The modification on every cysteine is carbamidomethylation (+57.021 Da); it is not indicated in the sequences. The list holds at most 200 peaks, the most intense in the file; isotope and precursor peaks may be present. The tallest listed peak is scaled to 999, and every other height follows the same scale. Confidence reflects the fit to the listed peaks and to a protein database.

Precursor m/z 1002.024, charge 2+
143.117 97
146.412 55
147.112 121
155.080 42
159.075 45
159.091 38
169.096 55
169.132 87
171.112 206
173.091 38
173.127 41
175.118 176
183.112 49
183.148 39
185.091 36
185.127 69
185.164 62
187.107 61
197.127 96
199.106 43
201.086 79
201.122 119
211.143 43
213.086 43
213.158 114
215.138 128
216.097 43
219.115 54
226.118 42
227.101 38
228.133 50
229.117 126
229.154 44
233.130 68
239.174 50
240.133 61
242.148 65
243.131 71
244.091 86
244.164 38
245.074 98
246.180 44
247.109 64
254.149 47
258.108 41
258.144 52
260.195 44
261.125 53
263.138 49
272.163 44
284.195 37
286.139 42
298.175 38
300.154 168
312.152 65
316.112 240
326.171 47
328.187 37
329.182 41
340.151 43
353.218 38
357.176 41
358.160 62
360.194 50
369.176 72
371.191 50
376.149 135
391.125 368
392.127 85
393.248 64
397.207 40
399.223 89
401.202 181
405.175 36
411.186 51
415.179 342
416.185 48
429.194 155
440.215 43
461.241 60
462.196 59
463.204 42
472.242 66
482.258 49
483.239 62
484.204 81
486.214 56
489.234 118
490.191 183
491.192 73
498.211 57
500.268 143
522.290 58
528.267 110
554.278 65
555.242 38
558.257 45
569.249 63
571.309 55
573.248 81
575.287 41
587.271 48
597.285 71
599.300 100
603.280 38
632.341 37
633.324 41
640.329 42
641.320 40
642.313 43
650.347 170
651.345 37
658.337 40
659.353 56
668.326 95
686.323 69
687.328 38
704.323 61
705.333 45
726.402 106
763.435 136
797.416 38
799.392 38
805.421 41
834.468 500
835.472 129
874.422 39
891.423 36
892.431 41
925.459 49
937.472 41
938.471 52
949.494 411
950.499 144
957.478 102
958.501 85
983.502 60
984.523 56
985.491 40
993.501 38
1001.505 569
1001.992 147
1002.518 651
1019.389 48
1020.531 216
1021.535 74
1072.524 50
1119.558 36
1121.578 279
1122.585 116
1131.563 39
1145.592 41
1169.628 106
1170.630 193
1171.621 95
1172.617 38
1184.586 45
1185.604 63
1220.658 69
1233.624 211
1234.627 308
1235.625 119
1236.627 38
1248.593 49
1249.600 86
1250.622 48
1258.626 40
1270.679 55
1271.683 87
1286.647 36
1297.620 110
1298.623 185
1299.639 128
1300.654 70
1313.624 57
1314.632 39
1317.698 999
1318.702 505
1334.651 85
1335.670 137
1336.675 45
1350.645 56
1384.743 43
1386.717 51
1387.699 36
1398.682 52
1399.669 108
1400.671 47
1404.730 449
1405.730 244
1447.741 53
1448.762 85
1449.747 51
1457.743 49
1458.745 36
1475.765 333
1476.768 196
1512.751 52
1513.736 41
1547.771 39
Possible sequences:
- VAEDIASPVTAN[Deamidated]AIQQ[Deamidated]FVK: 95%
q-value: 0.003; Precursor neutral mass: 2002.033 Da; Residues the ladder does not order: V1-A2, P8-V9
Ions assigned: y12 1317.698, y12 isotope 1318.702, y7 834.468, y13 1404.730, y8 949.494, b4 415.179, y14 1475.765, y10 1121.578, y13 isotope 1405.730, AED internal 316.112, y9 1020.531, b2 171.112, y14 isotope 1476.768, y5 650.347, b3 300.154, AEDI internal 429.194, y8 isotope 950.499, a5 500.268, b14-H2O 1335.670, y6 763.435, y7 isotope 835.472, DI internal 229.117, y1 147.112, VT internal 201.122, y10 isotope 1122.585, b5 528.267, b6 599.300, ED internal 245.074, a2 143.117, PV internal 197.127, b7-H2O 668.326, PV-CO internal 169.132, AE internal 201.086, y9 isotope 1021.535, IA internal 185.127, IQ internal 242.148, y3 393.248, EDI internal 358.160, b10 983.502, y4 522.290, y12²⁺ 659.353, a6 571.309, y13-H2O 1386.717, IQQ[Deamidated] internal 371.191, y14-H2O 1457.743, VT-H2O internal 183.112, b4 isotope 416.185, AS internal 159.075, b14-H2O isotope 1336.675, y2 246.180, y2-NH3 229.154, EDI-H2O internal 340.151, TA-H2O internal 155.080, QQ[Deamidated] internal 258.108, VT-CO internal 173.127, y5-NH3 633.324, PVT internal 298.175, parent-NH3²⁺ 993.501, TA internal 173.091, y5 isotope 651.345, SP internal 185.091, QQ[Deamidated]F internal 405.175, y14-H2O isotope 1458.745, y13-NH3 1387.699

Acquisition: Peptides were generated by digestion with trypsin. The spectra come from Q Exactive Plus, and fragmentation was by HCD.